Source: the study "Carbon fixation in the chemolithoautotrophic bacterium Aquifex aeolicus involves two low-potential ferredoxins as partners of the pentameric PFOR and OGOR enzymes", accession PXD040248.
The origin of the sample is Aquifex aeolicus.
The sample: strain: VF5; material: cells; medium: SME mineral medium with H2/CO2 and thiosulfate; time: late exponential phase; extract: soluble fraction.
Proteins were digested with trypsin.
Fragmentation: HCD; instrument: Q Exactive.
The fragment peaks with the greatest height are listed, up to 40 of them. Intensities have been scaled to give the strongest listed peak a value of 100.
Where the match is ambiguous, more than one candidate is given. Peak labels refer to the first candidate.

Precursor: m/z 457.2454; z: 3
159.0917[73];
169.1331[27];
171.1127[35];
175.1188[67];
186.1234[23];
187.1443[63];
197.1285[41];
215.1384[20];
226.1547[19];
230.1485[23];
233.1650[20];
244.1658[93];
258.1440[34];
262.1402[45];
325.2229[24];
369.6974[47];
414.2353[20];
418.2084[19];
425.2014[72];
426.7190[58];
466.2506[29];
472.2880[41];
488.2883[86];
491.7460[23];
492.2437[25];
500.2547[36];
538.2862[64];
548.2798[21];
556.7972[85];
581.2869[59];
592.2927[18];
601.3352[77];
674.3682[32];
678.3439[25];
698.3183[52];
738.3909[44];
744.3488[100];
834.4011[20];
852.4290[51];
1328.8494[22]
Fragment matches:
* 175.1188 = y1
* 230.1485 = a3
* 258.1440 = b3
* 369.6974 = y6^2
* 418.2084 = y7-NH3^2
* 426.7190 = y7^2
* 472.2880 = y4
* 488.2883 = int ILFN
* 491.7460 = y8-NH3^2
* 492.2437 = y8-NH3^2 iso1
* 500.2547 = y8^2
* 548.2798 = y9-NH3^2
* 556.7972 = y9^2
* 601.3352 = y5
* 738.3909 = y6
* 852.4290 = y7
Peptide: SGILFNHESPLR
Confidence in the match: very strong, 99%
Modified residues: none; Elemental formula: C61H96N18O18; Calculated monoisotopic mass: 1368.7150 Da; Mass error: -0.5 ppm; Bond coverage: 7 of 11; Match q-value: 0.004; Source protein: GDP-mannose 4,6-dehydratase (rfbD, O67175); Residues: 175-186; Protein's organism: Aquifex aeolicus